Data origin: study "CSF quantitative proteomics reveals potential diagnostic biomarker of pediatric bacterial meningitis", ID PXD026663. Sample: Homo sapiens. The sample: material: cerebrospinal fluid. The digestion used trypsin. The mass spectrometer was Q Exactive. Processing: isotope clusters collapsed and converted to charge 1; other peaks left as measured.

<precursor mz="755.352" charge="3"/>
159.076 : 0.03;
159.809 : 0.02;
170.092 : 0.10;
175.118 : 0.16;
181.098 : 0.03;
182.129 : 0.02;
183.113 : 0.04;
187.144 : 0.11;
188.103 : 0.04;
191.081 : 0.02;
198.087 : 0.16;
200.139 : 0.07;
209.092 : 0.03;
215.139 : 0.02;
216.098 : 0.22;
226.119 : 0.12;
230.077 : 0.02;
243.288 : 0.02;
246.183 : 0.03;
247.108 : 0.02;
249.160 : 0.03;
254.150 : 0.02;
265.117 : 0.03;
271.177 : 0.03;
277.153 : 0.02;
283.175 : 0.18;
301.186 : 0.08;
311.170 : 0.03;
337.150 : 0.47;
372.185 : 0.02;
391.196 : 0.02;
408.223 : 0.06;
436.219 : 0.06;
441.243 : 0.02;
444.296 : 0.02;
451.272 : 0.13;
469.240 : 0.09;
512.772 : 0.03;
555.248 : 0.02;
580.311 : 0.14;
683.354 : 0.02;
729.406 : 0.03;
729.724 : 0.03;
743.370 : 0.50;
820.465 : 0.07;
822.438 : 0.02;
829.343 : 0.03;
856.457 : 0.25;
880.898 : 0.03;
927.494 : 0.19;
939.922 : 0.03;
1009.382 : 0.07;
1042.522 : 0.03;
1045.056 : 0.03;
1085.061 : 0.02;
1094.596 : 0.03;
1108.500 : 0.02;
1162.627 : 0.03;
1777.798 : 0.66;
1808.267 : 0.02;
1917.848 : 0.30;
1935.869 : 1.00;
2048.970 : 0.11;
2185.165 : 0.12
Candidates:
  GGTLGTPQTGSENDALYEYLR with a sodium ion in place of a proton (+21.982 Da); the site is not settled (good)
Protein match: Tetranectin (CLEC3B, P05452) | Location: 102-122 | Organism: Homo sapiens | Neutral mass: 2263.034 Da
Fragment assignments:
159.076	internal GT
175.118	y1
187.144	internal TL-CO
188.103	a3
198.087	b3-H2O
215.139	internal TL
216.098	b3
226.119	internal PQ
230.077	internal ND
249.160	internal LY-CO
271.177	y2-NH3
277.153	internal LY
311.170	b4-H2O
372.185	y5²⁺
451.272	y3
469.240	b6-H2O
580.311	y4
743.370	y5
856.457	y6
880.898	y15-NH3²⁺
927.494	y7
939.922	y16²⁺
1042.522	y8
1108.500	b12
1777.798	y15
1917.848	y17-H2O
1935.869	y17
2048.970	y18